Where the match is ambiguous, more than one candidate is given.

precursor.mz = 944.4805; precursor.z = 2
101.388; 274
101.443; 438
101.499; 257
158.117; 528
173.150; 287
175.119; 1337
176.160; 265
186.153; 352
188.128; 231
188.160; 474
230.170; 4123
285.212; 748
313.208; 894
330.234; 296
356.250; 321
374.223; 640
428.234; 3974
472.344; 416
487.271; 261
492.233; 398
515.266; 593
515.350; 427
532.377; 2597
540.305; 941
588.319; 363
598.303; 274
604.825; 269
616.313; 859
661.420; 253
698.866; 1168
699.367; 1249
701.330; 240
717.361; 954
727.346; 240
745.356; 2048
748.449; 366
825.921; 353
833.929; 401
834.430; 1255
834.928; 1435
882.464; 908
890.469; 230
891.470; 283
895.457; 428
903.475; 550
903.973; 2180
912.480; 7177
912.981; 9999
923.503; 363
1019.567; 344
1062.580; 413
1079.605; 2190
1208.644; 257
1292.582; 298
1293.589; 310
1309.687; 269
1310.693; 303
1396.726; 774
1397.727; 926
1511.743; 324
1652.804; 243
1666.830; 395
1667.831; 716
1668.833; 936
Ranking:
- (tmt)-M(ox)DSTEPAYSEK(tmt)R (prob. 99%)
Elemental formula: C74[13C]8H132N18[15N]2O28S; Calculated mass: 1886.9450 Da; Error: +0.8 ppm; Explained intensity: 69%; Bond coverage: 9 of 11; Protein: Elongation factor 1-alpha 2 (Eef1a2, P62631); Residues: 155-166
Fragment assignments: 175.12 y1, 532.38 y2, 661.42 y3, 748.45 y4, 1079.61 y7, 540.31 y7^2, 1208.64 y8, 604.83 y8^2, 1309.69 y9, 1396.73 y10, 698.87 y10^2, 1511.74 y11, 492.23 b2, 515.35 y2-17, 1062.58 y7-17, 428.23 b2-64, 515.27 b3-64, 616.31 b4-64, 745.36 b5-64, 1292.58 b10-64, 912.48 parent-64^2, 230.17 tag ion, 699.37 y10^2 isotope, 912.98 parent-64^2 isotope, 1293.59 b10-64 isotope, 1310.69 y9 isotope, 1397.73 y10 isotope

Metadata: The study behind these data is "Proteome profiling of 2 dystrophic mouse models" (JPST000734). Sample: Mus musculus. Experimental condition: strain: C57BL/6 background; material: tibialis anterior muscle; health: mixed: healthy and Duchenne muscular dystrophy models; multiplexed genotypes: wild type, mdx, mdx52 (3 mice each); fraction: IEF fraction 55. Enzyme: trypsin. Instrument = Q Exactive; fragmentation = HCD.